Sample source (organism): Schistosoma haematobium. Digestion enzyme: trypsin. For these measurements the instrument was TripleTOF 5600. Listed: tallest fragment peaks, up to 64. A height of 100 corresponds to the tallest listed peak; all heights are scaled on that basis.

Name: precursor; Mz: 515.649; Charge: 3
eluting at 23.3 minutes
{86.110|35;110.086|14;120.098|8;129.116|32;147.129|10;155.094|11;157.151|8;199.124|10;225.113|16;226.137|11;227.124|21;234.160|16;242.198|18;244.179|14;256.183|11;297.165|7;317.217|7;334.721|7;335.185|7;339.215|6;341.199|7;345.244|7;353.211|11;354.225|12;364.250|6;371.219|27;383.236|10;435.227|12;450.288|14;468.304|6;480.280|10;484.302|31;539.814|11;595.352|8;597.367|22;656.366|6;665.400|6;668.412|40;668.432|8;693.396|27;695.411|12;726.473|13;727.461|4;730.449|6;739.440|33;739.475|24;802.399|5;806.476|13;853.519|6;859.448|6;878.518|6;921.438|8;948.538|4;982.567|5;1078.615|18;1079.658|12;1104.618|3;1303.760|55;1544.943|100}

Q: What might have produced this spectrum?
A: LKGPAPELAALIHSK
P(correct): 0.99

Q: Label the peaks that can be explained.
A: 1303.760 y13+; 668.412 y6+; 739.440 y7+; 484.302 y4+; 371.219 y3+; 693.396 b7+; 597.367 y5+; 1078.615 y10+; 234.160 b5++; 450.288 b5-NH3+; 806.476 b8+; 539.814 y10++; 595.352 int(PELAAL); 334.721 y6++; 665.400 a7+; 948.538 b10+

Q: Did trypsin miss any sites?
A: Missed after K2; count 1.